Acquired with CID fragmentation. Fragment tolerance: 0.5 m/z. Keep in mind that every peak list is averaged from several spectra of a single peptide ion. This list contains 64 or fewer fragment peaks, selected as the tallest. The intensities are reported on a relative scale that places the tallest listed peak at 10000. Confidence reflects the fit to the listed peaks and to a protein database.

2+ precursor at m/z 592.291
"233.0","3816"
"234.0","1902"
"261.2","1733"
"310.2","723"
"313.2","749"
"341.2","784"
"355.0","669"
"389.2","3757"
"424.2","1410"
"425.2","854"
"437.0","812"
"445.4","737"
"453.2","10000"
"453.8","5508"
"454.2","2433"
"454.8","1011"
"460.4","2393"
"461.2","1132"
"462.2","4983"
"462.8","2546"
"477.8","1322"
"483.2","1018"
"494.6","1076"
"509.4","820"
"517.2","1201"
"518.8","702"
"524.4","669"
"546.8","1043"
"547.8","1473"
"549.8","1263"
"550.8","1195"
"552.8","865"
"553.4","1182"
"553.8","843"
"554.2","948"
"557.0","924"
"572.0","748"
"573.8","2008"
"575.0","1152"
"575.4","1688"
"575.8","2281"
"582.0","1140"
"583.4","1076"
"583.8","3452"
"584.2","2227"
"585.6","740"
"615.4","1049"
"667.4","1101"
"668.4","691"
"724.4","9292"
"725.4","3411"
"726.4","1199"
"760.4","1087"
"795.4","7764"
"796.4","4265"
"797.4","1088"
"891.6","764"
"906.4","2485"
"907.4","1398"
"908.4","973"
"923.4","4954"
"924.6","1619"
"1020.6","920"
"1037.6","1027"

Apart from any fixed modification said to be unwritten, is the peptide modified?
No modifications to list.

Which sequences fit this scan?
FIQAGNENYK, probability 99%

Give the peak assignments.
233.0	a2
261.2	b2
310.2	y2
389.2	b3
424.2	y3
460.4	b4
462.2	y8(2+)
517.2	b5
518.8	y9(2+)
553.4	y4
583.4	p-H2O(2+)
667.4	y5
724.4	y6
725.4	y6+i
760.4	b7
795.4	y7
796.4	y7+i
906.4	y8-NH3
907.4	y8-NH3+i
923.4	y8
924.6	y8+i
1037.6	b9

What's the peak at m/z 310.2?
The ion observed at m/z 310.2 is y2. It represents the last 2 residues (YK), charge 1+.

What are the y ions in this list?
y2, y3, y4, y5, y6, y7, y8 and y9.

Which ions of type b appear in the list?
b2, b3, b4, b5, b7 and b9.